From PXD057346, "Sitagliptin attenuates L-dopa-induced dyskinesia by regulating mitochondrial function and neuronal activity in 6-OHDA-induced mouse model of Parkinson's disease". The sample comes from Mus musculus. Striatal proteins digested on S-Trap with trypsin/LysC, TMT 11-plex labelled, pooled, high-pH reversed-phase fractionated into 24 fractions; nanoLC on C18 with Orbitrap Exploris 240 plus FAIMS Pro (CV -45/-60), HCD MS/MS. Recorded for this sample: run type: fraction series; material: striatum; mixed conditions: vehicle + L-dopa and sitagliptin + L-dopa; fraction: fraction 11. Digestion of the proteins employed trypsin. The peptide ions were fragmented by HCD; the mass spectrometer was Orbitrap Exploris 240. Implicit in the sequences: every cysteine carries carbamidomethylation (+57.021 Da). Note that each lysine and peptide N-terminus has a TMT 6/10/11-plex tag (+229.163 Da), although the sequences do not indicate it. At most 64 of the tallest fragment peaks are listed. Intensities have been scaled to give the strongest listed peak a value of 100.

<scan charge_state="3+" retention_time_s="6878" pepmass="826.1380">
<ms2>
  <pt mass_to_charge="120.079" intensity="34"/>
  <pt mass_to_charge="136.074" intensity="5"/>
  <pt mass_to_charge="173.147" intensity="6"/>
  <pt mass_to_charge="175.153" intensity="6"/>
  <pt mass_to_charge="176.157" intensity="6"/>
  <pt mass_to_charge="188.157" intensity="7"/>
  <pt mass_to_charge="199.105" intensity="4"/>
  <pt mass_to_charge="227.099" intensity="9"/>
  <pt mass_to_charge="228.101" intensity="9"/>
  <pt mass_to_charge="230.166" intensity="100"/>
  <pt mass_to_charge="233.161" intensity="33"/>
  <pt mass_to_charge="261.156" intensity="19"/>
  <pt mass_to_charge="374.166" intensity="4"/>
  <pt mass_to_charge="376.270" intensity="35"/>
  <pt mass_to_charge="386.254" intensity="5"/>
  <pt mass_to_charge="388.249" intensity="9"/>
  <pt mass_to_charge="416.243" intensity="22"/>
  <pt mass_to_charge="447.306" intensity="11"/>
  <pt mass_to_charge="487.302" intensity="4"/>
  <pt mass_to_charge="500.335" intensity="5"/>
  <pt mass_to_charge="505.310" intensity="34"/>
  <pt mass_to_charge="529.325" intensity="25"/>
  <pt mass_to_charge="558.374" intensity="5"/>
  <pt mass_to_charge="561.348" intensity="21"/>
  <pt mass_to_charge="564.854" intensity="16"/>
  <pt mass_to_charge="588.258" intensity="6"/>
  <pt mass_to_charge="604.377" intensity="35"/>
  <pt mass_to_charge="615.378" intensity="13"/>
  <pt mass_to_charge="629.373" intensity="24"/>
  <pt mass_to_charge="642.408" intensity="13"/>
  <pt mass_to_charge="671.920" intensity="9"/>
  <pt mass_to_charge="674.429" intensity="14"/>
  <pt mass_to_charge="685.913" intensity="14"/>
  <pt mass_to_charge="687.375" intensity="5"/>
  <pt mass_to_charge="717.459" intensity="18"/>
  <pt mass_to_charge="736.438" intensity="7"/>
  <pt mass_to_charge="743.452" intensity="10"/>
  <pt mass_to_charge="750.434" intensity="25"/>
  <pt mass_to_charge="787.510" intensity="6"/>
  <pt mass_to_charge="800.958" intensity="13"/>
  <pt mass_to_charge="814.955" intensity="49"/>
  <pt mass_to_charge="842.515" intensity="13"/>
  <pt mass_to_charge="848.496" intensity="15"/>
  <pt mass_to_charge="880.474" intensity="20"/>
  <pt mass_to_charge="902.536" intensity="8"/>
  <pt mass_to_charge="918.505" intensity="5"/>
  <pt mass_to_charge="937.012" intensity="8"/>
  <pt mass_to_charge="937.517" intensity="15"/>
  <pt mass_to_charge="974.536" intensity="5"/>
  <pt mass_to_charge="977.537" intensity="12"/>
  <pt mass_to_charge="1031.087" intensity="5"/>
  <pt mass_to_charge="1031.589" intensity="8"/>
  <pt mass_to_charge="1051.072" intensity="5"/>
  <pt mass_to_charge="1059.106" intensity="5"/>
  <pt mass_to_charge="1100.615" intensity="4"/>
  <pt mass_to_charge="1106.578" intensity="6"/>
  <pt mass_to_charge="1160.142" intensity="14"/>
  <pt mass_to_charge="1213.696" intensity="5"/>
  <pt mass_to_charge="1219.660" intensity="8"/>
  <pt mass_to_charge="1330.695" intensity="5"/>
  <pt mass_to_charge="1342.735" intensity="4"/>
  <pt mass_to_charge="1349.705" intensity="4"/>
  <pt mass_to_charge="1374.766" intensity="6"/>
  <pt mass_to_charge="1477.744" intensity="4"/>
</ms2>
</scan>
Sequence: WLIKEELEEMLVEK, 99%
Modifications: only the fixed ones; Chemical formula: C106[13C]12H193N20[15N]3O31S; Calculated mass: 2475.4267 Da; Error: -13.9 ppm; Matched intensity: 62%; Bond coverage: 13 of 13; Source protein: Small ribosomal subunit protein uS9m (Mrps9, Q9D7N3); Position in protein: 193-206; Measured neutral mass: 2475.392 Da
Matched peaks: 230.166 is whole tag | 814.955 is b9 2+ | 376.270 is y1 | 604.377 is y3 | 505.310 is y2 | 750.434 is b8 2+ | 529.325 is b2 | 629.373 is b6 2+ | 416.243 is b1 | 880.474 is b10 2+ | 717.459 is y4 | 564.854 is b5 2+ | 937.517 is b11 2+ iso1 | 848.496 is y5 | 685.913 is b7 2+ | 642.408 is b3 | 977.537 is y6 | 388.249 is a1 | 1031.589 is y13 2+ iso1 | 937.012 is b11 2+ | 1219.660 is y8 | 1106.578 is y7 | 500.335 is b4 2+ | 974.536 is y12 2+ | 1330.695 is y9-H2O | 1031.087 is y13 2+ | 1051.072 is b13 2+ | 1477.744 is y10 | 487.302 is y2-H2O | 374.166 is internal EML